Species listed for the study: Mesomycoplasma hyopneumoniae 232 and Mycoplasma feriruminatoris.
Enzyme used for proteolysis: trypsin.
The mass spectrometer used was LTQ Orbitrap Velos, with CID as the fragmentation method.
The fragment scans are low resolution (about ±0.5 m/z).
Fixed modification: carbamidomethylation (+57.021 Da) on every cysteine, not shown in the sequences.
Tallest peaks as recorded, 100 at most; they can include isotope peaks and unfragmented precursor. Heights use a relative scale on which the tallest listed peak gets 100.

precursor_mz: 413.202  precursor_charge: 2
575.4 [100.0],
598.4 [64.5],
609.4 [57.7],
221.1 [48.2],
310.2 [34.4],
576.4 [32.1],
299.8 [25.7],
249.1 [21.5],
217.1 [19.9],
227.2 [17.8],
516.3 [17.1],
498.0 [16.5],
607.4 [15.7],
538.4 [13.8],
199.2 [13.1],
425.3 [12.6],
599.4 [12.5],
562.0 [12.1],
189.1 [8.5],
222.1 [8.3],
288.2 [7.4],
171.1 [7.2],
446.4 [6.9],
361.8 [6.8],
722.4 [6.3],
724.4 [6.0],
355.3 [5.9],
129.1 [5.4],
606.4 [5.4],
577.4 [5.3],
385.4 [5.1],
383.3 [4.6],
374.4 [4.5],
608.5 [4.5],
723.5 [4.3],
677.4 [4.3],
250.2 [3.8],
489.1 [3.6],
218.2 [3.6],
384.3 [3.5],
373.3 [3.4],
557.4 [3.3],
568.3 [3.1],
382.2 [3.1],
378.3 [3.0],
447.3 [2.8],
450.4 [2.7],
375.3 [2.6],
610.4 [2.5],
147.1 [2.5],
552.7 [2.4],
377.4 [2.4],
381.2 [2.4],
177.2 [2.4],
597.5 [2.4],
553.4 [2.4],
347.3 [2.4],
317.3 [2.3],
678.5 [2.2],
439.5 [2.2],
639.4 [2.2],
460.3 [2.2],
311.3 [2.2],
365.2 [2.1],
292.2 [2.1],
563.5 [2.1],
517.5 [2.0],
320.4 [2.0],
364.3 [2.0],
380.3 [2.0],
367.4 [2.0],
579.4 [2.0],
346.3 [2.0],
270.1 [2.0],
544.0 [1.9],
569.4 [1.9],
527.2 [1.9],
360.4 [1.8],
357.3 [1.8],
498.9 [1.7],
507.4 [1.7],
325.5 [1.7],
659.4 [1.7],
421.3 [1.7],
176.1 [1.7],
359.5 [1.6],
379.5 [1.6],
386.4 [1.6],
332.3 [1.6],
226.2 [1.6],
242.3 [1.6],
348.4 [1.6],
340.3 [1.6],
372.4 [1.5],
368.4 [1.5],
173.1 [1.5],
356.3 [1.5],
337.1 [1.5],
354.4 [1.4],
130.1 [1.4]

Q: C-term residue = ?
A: Lysine (K).

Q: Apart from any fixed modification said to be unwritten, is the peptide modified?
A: No.

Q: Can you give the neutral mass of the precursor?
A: Using (m/z − 1.00728) × 2, the mass is 824.389 Da.

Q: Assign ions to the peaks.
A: 147.1 is y1 +K, 310.2 is y2 +Y, 425.3 is y3 +D, 538.4 is y4 +I, 609.4 is y5 +A, 724.4 is y6 +D, 217.1 is b2 +TD, 288.2 is b3 +A, 516.3 is b5 +ID, 292.2 is y2-H2O, 199.2 is b2-H2O, 383.3 is b4-H2O, 189.1 is a2, 610.4 is y5 isotope

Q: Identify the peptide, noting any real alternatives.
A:
1. TDAIDYK (0.99)